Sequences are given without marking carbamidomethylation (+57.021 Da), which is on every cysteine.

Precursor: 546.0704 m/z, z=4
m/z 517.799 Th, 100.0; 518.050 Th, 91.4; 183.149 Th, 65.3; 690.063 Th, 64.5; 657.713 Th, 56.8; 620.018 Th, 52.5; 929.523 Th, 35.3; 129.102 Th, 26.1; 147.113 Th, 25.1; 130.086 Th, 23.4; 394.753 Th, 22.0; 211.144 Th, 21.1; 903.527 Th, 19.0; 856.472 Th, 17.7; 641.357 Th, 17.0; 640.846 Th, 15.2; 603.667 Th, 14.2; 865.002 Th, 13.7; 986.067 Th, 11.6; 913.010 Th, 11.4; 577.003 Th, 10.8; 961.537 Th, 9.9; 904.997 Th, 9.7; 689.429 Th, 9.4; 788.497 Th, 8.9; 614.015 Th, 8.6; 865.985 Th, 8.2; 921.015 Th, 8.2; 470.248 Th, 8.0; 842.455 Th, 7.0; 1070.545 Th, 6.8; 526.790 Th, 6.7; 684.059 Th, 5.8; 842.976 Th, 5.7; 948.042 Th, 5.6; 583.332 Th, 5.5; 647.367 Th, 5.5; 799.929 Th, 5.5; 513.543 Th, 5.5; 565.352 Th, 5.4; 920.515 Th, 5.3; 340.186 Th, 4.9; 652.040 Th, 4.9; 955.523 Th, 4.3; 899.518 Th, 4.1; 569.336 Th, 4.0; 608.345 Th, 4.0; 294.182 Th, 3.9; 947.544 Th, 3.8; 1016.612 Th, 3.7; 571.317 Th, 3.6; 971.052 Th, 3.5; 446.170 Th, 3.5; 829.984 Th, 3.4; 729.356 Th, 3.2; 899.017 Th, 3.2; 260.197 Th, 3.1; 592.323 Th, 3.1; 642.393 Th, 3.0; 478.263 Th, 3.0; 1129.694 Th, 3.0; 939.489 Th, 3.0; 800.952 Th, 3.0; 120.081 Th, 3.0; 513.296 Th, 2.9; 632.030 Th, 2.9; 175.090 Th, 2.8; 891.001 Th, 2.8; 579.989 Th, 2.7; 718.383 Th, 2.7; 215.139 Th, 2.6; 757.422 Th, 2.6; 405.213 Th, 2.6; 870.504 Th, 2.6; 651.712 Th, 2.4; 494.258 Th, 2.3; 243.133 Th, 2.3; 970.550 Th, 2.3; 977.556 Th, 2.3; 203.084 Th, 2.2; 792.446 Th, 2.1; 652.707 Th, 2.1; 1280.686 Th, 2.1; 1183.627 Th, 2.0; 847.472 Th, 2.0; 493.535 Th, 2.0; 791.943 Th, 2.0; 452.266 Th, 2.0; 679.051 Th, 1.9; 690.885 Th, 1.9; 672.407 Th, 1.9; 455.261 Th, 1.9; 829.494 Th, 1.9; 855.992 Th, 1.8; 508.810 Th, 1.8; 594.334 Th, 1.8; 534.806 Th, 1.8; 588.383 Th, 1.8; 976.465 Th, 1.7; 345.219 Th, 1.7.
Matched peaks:
517.799 → y18 4+
518.050 → y18 4+ iso1
183.149 → a2
690.063 → y18 3+
657.713 → y17 3+
620.018 → y16 3+
929.523 → y16 2+
129.102 → y1-H2O
147.113 → y1
130.086 → y1-NH3
394.753 → y7 2+
211.144 → b2
903.527 → y8
641.357 → b17 3+
865.002 → y15 2+
986.067 → y17 2+
577.003 → y15 3+
961.537 → b17 2+
689.429 → y6
788.497 → y7
921.015 → y16-NH3 2+
526.790 → b9 2+
583.332 → b10 2+
565.352 → y10 2+
920.515 → b8-NH3
340.186 → int PIE
1016.612 → y9
260.197 → y2
1129.694 → y10
215.139 → int IE-CO
243.133 → int IE
977.556 → y17-NH3 2+
493.535 → y17 4+
452.266 → y8 2+
679.051 → b18 3+
672.407 → y6-NH3
855.992 → y15-H2O 2+
508.810 → y9 2+
588.383 → y5
345.219 → y6 2+
Matches: {"IPIEAKREDLLDVTRTALK": "99%"}
Modified residues: none
Molecular formula: C96H169N27O30
Calculated monoisotopic mass: 2180.2529 Da
Precursor error: -0.2 ppm
Bonds covered: 12 of 18
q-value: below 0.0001
Source protein: T-complex protein 1 subunit zeta (LOC113496326, A0A7E5VT10)
Protein positions: 139-157
Neutral mass: 2180.252 Da
Order not shown by the fragments: A5-D9, R15-A17

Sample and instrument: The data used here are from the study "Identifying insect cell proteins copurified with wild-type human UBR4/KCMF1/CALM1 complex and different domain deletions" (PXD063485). The sample comes from Trichoplusia ni. Sample details: strain: High Five cells; material: purified recombinant human UBR4/KCMF1/CALM1 complex with copurified insect proteins; extract: HisTrap affinity and size-exclusion purification. Protease: trypsin. Fragment spectra were generated by HCD and measured on Orbitrap Exploris 480.